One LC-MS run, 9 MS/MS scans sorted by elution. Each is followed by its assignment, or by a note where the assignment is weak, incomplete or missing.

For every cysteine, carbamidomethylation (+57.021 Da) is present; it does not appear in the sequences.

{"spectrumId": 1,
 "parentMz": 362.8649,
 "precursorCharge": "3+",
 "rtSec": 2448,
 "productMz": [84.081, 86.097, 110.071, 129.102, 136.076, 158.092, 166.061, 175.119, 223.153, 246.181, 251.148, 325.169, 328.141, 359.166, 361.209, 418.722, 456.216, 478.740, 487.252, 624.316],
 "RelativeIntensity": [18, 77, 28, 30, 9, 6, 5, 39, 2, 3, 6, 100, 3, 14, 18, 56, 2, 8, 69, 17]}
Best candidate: LHDRLNYR [0.90]
What each peak is:
175.119: y1
361.209: y5^2
418.722: y6^2
487.252: y7^2
325.169: y7^3
251.148: b2
158.092: y1-17
478.740: y7-17^2
223.153: a2
86.097: imm. L/I
110.071: imm. H
136.076: imm. Y

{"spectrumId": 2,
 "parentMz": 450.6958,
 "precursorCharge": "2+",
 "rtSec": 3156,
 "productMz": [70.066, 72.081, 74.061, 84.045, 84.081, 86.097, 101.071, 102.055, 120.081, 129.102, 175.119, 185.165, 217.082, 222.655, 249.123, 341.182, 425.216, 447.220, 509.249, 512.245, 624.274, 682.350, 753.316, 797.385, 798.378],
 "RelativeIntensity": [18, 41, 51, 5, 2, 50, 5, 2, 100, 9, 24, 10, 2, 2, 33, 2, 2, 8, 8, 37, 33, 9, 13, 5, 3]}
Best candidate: FEDNYGR [0.80] or something else [0.20]
What each peak is:
175.119: y1
509.249: y4
624.274: y5
753.316: y6
249.123: a2
84.045: imm. E-18
102.055: imm. E
120.081: imm. F

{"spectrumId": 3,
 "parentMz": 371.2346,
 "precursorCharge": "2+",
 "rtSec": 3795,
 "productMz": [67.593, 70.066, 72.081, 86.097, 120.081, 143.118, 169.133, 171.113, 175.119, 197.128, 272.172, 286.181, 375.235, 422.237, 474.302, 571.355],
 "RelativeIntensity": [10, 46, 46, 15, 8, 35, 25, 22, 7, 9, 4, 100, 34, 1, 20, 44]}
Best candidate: VAPVSLR [0.80] or something else [0.20]
What each peak is:
175.119: y1
375.235: y3
474.302: y4
571.355: y5
286.181: y5^2
171.113: b2
143.118: a2
169.133: int. PV-28
197.128: int. PV
70.066: imm. P
72.081: imm. V
86.097: imm. L/I

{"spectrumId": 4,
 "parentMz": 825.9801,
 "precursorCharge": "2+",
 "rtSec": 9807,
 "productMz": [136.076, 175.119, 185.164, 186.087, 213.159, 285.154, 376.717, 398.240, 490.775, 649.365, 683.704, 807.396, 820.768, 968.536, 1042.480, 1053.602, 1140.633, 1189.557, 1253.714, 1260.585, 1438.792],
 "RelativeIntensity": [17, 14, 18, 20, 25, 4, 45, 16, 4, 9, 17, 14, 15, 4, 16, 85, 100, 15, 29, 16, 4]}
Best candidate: LVGQISPEQLQVIAR [0.90]
What each peak is:
175.119: y1
1053.602: y9
1140.633: y10
1253.714: y11
1438.792: y13
213.159: b2
398.240: b4
185.164: a2
186.087: int. GQ
285.154: int. VGQ

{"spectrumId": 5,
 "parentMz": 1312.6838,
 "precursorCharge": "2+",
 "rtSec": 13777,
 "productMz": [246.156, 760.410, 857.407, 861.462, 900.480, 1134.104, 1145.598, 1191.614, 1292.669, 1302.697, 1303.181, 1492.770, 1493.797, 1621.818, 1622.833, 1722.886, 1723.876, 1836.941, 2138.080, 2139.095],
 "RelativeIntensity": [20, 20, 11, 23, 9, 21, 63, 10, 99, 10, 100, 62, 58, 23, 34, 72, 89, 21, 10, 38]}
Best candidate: unassigned
Part of the spectrum fits: LQDKSNTLTESIFGNLTSWQIAR (2+), giving y2 246.156, y6 760.410, y7 861.462, b8 900.480, y10 1145.598, y11 1292.669, y15 1722.886, y19 2138.080

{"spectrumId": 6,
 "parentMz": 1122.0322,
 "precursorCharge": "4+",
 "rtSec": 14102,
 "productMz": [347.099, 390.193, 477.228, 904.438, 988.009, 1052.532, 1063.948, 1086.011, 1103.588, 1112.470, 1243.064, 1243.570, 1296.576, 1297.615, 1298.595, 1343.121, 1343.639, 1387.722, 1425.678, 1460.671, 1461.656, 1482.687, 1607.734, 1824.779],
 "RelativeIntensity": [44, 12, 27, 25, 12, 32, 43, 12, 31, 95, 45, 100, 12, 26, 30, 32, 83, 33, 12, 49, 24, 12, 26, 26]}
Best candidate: not identified

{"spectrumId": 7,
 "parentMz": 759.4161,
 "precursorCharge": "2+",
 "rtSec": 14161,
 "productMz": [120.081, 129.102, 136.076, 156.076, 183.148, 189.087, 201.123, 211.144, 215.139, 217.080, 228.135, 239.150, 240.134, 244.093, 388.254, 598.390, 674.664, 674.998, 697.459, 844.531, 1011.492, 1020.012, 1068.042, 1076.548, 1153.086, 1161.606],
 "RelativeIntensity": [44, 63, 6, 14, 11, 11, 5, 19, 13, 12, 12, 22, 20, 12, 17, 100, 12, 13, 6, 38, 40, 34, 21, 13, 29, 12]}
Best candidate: not identified

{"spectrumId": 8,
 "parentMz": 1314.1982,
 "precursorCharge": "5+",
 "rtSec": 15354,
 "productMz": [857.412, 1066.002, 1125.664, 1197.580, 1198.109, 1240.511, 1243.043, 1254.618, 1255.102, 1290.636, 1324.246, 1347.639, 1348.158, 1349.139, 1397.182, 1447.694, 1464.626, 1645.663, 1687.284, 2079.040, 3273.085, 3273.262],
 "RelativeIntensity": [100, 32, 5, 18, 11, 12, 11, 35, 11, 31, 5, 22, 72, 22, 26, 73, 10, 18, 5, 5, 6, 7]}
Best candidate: unknown

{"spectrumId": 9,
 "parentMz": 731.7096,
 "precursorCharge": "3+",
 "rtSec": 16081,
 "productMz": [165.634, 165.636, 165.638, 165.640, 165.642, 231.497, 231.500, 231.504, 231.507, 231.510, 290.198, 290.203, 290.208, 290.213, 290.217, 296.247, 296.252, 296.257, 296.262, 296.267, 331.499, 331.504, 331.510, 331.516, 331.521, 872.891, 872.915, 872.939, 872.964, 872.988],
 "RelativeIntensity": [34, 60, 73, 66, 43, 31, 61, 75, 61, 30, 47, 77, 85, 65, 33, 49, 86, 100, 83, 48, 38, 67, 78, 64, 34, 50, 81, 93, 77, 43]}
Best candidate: none found

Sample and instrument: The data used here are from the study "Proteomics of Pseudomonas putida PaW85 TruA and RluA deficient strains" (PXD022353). Species sampled: Pseudomonas putida KT2440. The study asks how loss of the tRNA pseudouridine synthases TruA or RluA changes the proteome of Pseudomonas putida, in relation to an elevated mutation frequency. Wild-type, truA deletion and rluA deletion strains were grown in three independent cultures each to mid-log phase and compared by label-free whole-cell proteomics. The sample: strain: PaW85 (KT2440 isogenic); material: whole cells; genotype: truA deletion; medium: M9 glucose + casamino acids; time: mid-log phase. The peptides result from digestion with trypsin. Note that the instrument was LTQ Orbitrap XL.